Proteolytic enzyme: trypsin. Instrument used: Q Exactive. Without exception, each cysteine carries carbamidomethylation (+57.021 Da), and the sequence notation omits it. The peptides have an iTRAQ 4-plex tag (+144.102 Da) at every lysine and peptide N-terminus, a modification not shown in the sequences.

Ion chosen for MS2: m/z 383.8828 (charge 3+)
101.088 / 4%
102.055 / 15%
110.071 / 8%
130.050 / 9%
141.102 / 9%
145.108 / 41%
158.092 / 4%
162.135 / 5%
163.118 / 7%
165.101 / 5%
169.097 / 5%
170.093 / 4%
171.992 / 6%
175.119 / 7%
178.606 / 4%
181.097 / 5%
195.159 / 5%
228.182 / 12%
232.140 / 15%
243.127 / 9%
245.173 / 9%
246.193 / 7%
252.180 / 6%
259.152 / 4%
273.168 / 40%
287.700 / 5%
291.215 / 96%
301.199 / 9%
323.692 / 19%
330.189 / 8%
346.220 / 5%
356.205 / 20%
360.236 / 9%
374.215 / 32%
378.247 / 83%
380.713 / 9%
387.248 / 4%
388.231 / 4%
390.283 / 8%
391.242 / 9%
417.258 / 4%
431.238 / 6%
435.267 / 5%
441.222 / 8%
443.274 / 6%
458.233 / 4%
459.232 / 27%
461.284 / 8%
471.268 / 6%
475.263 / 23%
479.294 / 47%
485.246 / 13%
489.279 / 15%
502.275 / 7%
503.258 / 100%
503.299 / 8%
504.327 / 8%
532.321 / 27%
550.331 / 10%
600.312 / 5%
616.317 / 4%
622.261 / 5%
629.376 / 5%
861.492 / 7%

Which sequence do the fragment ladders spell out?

The uncharged mass of the precursor at m/z 383.8828 (3+) is 1148.627 Da.

The y ions, taken from the C-terminus, build up from water plus a proton (19.018):
y1 291.215: +272.197 = K(+144.10)
y2 378.247: +87.032 = S
y3 479.294: +101.047 = T
y4 550.331: +71.037 = A
Spacing between the final y ion and MH+: 599.30 = a gap of unknown composition

The b series is read from the N-terminus and starts from a proton (1.007):
b1 273.168: +272.161 = Q with the terminal +144.10
b2 374.215: +101.047 = T
b3 503.258: +129.043 = E
b4 600.312: +97.054 = P

The matching sequence is QTEPATSK, which has a calculated mass of 1148.628 Da.

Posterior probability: 99%
Marked peaks: 503.258 [b3] | 291.215 [y1] | 378.247 [y2] | 479.294 [y3] | 145.108 [whole tag] | 273.168 [b1] | 374.215 [b2] | 532.321 [y4-H2O] | 475.263 [a3] | 356.205 [b2-H2O] | 102.055 [immonium E] | 485.246 [b3-H2O] | 550.331 [y4] | 360.236 [y2-H2O] | 245.173 [a1] | 141.102 [int PA-CO] | 461.284 [y3-H2O] | 600.312 [b4] | 346.220 [a2] | 169.097 [int PA] | 629.376 [y5-H2O]